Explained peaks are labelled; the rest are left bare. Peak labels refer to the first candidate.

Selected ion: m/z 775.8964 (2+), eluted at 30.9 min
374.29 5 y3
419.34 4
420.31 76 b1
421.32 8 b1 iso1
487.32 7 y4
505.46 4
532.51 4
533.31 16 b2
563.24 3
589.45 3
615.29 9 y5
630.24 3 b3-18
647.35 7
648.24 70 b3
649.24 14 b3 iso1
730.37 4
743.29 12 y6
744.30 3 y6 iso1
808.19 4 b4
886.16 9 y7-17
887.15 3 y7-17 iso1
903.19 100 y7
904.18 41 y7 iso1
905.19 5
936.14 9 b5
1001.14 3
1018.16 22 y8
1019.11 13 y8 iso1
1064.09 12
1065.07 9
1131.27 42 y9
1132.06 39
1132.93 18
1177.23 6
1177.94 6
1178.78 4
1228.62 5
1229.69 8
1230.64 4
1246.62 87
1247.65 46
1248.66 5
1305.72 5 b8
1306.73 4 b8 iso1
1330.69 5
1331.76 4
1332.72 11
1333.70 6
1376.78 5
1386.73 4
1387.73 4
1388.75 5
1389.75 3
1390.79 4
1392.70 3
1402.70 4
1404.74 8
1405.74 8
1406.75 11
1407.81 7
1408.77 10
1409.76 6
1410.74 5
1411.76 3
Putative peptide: (+304.21)-DLDC(+57.02)QQLQAR
Chance of being right: 99%
Mods: an iTRAQ 8-plex tag on the N-terminus and carbamidomethylation on C4 | Chemical formula: C56[13C]7H107N20[15N]O22S | Theoretical neutral mass: 1549.7825 Da | Mass error: -2.8 ppm | Matched intensity: 54% | Bonds covered: 8 of 9 | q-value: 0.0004 | Protein match: Early endosome antigen 1 (Eea1, A0A8I6AIN6) | Location: 490-499 | Measured neutral mass: 1549.778 Da | Order not fixed by the main ion series: A9-R10

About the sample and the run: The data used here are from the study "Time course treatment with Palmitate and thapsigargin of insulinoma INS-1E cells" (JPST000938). The sample comes from Rattus rattus. Proteins were digested with trypsin. Spectra from LTQ Orbitrap Velos, fragmentation method CID. Fragments were measured at unit resolution, so match them within 0.5 m/z.